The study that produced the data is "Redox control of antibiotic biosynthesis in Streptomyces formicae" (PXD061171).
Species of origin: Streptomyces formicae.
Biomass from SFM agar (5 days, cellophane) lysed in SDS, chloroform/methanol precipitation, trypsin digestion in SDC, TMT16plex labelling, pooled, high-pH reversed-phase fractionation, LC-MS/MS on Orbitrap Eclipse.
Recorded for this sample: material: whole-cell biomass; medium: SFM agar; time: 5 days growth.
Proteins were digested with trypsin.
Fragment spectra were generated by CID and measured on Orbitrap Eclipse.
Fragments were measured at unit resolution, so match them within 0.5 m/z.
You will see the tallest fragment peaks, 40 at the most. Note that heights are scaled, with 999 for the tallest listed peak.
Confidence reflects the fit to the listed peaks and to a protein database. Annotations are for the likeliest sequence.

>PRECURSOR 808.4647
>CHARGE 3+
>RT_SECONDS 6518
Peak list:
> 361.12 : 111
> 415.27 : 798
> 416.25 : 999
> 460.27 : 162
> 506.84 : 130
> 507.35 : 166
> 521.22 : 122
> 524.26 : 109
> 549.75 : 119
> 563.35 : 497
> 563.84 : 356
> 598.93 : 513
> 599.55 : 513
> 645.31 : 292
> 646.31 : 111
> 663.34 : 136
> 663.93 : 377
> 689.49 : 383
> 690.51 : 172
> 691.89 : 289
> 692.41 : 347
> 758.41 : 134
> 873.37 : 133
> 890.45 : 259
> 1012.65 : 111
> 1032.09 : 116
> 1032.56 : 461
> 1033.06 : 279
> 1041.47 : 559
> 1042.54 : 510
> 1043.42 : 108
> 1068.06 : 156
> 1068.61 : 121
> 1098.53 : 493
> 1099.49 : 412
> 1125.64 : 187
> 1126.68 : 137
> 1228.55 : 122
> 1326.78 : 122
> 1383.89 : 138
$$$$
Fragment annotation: y3 at 361.12, y4 at 460.27, b7²⁺ at 506.84, y10²⁺ at 521.22, y11²⁺ at 549.75, b8²⁺ at 563.35, b9²⁺ at 598.93, y6 at 645.31, y6 M+1 at 646.31, b10²⁺ at 663.34, b4 at 689.49, b4 M+1 at 690.51, b11²⁺ at 692.41, y7 at 758.41, y8 at 873.37, b15²⁺ at 890.45, b7 at 1012.65, b18²⁺ at 1032.56, y10 at 1041.47, b19²⁺ at 1068.06, y11 at 1098.53, y11 M+1 at 1099.49, b8 or b20²⁺ at 1125.64
Shortlist:
- [TMTpro]-ALSILPLLAEGPADLGQVADR - 99%
Elemental formula: C102[13C]7H184N26[15N]2O33
Calculated monoisotopic mass: 2422.3756 Da
Mass error: -1.4 ppm
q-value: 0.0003
Protein's organism: Streptomyces formicae
Stretches of unproven order: A1-I4, L5-L7, P12-A13, G16-Q17, D20-R21